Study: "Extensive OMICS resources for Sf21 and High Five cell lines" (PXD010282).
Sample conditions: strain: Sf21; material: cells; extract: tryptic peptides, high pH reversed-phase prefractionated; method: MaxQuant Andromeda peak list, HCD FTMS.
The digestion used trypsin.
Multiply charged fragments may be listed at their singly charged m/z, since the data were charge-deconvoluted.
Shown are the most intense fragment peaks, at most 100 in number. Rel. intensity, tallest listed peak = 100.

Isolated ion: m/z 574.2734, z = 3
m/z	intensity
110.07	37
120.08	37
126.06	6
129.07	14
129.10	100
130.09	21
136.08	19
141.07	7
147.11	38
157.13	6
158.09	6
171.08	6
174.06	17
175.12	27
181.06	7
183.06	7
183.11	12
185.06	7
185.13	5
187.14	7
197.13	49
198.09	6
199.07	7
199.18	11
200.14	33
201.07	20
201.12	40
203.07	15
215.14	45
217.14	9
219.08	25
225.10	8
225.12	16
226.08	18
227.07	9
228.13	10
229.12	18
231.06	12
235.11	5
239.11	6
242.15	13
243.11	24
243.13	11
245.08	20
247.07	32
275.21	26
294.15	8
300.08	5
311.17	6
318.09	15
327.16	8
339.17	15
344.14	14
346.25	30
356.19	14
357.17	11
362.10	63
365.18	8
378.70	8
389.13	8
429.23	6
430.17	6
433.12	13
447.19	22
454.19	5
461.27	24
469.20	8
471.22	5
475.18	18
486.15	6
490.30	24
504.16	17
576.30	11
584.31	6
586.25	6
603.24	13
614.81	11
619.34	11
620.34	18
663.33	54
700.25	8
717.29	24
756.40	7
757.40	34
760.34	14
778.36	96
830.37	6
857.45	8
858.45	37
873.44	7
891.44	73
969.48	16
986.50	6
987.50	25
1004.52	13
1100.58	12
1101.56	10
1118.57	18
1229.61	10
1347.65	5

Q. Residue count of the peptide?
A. The peptide is 15 residues long.

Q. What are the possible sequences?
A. MDDIQNLLDSDDAKK
ID confidence: almost certain, 99%

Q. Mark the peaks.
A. 147.11 = y1, 275.21 = y2, 346.25 = y3, 461.27 = y4, 576.30 = y5, 663.33 = y6, 778.36 = y7, 891.44 = y8, 1004.52 = y9, 1118.57 = y10, 247.07 = b2, 362.10 = b3, 475.18 = b4, 603.24 = b5, 717.29 = b6, 830.37 = b7, 129.10 = y1-18, 130.09 = y1-17, 760.34 = y7-18, 873.44 = y8-18, 987.50 = y9-17, 1229.61 = y11-17, 614.81 = y11-18^2+, 219.08 = a2, 447.19 = a4, 300.08 = DSD-18 internal, 318.09 = DSD internal, 344.14 = DDI internal, 356.19 = IQN internal, 389.13 = SDDA internal, 429.23 = LLDS internal, 433.12 = DSDD internal, 471.22 = DIQN internal